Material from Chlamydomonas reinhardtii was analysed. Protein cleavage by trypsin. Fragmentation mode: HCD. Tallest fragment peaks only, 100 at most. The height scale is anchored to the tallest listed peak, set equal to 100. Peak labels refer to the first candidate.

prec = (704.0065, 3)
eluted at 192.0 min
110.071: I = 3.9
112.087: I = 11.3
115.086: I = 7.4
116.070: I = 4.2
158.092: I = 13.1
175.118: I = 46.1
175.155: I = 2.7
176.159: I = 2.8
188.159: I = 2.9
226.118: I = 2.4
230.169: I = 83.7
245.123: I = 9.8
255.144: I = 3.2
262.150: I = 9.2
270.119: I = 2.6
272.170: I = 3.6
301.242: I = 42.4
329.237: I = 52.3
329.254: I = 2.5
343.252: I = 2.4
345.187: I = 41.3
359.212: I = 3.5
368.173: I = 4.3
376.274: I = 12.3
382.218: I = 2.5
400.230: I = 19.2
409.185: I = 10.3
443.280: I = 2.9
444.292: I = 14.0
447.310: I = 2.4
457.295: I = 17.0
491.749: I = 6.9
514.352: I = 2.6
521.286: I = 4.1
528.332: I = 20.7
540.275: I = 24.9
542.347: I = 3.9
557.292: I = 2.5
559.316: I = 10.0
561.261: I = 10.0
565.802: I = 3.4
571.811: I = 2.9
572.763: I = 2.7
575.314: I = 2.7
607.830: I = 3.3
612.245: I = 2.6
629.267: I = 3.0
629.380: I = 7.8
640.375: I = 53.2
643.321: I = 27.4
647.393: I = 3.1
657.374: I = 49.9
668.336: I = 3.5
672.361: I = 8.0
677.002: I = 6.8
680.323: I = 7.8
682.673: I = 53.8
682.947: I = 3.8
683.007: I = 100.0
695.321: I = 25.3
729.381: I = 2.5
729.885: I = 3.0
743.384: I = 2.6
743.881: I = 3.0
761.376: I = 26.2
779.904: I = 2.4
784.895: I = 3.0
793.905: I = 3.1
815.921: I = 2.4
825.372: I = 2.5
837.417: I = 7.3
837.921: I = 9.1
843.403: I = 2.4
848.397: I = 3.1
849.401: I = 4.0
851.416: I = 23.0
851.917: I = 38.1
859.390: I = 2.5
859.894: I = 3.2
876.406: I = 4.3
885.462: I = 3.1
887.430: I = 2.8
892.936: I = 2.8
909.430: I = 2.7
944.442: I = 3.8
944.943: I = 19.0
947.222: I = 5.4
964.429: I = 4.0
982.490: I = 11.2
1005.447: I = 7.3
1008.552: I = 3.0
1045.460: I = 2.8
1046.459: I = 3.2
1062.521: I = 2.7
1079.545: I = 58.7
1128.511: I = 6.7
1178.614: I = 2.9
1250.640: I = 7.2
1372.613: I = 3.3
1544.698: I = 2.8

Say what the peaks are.
175.118 → y(1) +R
262.150 → y(2) +S
409.185 → y(3) +M(ox)
825.372 → y(7)
329.237 → b(1) +(tmt)-V
457.295 → b(2) +Q
528.332 → b(3) +A
657.374 → b(4) +E
885.462 → b(6) +PM
521.286 → b(7)(2+) +R
643.321 → b(9)(2+) +ED
743.384 → b(11)(2+) +SI
793.905 → b(12)(2+) +T
851.416 → b(13)(2+) +D
158.092 → y(1)-NH3
245.123 → y(2)-NH3
345.187 → y(3)-CH4SO
561.261 → y(5)-CH4SO
761.376 → y(7)-CH4SO
876.406 → y(8)-CH4SO
1005.447 → y(9)-CH4SO
784.895 → b(12)-H2O(2+)
301.242 → a(1)
629.380 → a(4)
682.673 → parent-CH4SO(3+)
629.267 → internal PMRED
112.087 → imm(R-NH3)
230.169 → tag ion
683.007 → parent-CH4SO(3+) M+1
743.881 → b(11)(2+) M+1
851.917 → b(13)(2+) M+1

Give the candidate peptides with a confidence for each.
(tmt)-VQAEPMREDSITDM(ox)SR
Confidence: 99%

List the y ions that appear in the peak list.
y1, y2, y3 and y7.